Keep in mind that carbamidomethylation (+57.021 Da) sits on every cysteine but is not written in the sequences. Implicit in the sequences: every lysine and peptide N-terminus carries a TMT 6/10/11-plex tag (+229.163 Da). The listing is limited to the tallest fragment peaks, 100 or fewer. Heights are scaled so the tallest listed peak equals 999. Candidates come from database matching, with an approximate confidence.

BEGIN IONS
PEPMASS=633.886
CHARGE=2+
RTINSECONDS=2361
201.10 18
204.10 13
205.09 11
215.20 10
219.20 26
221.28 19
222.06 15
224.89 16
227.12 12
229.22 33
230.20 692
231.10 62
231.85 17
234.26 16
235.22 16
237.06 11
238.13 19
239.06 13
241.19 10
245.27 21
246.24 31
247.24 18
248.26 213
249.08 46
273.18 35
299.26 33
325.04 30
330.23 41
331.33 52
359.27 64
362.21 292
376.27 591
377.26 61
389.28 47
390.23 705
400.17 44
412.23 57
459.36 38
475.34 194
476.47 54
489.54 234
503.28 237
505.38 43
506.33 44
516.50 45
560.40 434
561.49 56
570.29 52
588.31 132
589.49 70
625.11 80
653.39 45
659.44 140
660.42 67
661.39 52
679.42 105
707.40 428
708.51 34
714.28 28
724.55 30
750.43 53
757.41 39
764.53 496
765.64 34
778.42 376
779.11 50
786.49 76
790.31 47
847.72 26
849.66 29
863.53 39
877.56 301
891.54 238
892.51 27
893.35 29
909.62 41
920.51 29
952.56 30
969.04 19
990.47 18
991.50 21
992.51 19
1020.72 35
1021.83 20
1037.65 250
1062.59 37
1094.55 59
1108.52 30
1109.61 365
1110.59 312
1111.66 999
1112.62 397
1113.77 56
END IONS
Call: CIGFAIK (confidence 0.99)
Mods: only the fixed ones
Formula: C53[13C]8H101N11[15N]2O13S
Monoisotopic mass: 1265.7572 Da
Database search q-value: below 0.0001
Labelled peaks:
359.27: y1-NH3
362.21: a1
376.27: y1
377.26: y1 isotope
390.23: b1
475.34: a2
489.54: y2
503.28: b2
560.40: y3
561.49: y3 isotope
679.42: a4
707.40: y4 or b4
750.43: a5
764.53: y5
765.64: y5 isotope
778.42: b5
863.53: a6
877.56: y6
891.54: b6
892.51: b6 isotope

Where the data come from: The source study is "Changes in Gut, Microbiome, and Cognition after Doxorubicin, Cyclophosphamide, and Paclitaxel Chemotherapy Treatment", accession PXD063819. The material is from Mus musculus. The digesting enzyme was trypsin. The experiment used Orbitrap Eclipse as its mass spectrometer. Expect fragment mass errors of up to 0.5 m/z.